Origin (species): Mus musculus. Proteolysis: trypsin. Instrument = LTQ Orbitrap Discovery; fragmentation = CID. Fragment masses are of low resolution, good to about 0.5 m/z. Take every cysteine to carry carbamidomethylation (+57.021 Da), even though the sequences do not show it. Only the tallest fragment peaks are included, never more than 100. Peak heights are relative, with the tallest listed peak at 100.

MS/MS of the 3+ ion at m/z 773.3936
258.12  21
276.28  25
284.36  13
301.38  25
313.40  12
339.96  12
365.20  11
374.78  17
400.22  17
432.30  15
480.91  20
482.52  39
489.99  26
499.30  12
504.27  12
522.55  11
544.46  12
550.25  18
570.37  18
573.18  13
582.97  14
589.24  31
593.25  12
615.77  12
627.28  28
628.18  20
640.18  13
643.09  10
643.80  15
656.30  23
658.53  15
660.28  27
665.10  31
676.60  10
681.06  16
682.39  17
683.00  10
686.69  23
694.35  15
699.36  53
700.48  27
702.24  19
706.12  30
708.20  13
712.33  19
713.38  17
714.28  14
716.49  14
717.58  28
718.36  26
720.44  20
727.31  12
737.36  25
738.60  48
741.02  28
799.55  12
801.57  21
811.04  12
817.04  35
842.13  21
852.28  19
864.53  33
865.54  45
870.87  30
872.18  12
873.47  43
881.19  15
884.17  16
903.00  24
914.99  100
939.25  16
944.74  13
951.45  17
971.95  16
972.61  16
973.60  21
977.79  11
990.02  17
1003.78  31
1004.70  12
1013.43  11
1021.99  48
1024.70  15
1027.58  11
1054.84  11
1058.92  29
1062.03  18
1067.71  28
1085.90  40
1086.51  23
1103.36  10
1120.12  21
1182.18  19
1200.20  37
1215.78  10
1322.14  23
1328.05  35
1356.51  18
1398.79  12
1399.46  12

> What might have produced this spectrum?
1. ALQEMLANTVEKSEGQVDVEK [near certain]

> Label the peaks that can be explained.
y2 276.28
y5 589.24
y15^2+ 817.04
y16^2+ 873.47
y17^2+ 939.25
y18^2+ 1003.78
y19^2+ 1067.71
b5 573.18
b12^2+ 665.10
b15^2+ 801.57
b16^2+ 865.54
b17^2+ 914.99
b19^2+ 1021.99
b20^2+ 1086.51
y2-18 258.12
b13-18^2+ or y6-18 699.36
b18^2+ or b9 972.61

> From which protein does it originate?
Ryanodine receptor 2 (Ryr2, E9Q401), residues 77 to 97.

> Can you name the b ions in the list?
b5, b12, b15, b16, b17, b19 and b20.

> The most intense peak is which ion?
m/z 914.99 = b17^2+; the first 17 residues (ALQEMLANTVEKSEGQV), charge 2+.

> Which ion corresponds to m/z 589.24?
m/z 589.24 is labelled y5, which refers to the last 5 residues (VDVEK), charge 1+.